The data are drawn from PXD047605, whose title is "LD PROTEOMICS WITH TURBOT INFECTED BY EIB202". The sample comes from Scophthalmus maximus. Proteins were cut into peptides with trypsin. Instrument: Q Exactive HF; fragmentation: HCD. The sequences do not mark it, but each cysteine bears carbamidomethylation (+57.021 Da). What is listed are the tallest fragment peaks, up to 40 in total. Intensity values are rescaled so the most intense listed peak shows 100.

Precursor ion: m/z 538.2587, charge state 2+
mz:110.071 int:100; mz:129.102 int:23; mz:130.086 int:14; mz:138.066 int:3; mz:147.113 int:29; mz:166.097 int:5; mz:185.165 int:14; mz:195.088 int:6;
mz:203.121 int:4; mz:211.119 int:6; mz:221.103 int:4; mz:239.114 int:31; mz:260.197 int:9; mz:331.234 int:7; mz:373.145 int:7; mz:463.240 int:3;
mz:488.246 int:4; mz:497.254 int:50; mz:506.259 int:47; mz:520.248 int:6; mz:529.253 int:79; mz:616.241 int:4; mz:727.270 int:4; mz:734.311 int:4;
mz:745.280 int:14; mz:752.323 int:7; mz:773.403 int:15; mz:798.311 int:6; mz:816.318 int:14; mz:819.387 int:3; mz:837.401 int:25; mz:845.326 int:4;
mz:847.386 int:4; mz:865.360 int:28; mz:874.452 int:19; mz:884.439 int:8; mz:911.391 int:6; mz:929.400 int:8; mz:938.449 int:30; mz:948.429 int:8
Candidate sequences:
  HTTEM[Oxidation]EALK 99%
Molecular formula: C44H74N12O17S
Explained intensity: 77%
Cleavages seen: 6 of 8
Fragment ions: 110.071 Imm-H, 529.253 precursor-H2O 2+, 506.259 precursor-CH4SO 2+, 239.114 b2, 938.449 y8, 147.113 y1, 837.401 y7, 129.102 y1-H2O, 874.452 y8-CH4SO, 773.403 y7-CH4SO, 130.086 y1-NH3, 816.318 b7, 745.280 b6, 260.197 y2, 929.400 b8, 373.145 b6 2+, 752.323 b7-CH4SO, 331.234 y3, 798.311 b7-H2O, 911.391 b8-H2O, 211.119 a2, 221.103 b2-H2O, 616.241 b5, 727.270 b6-H2O, 819.387 y7-H2O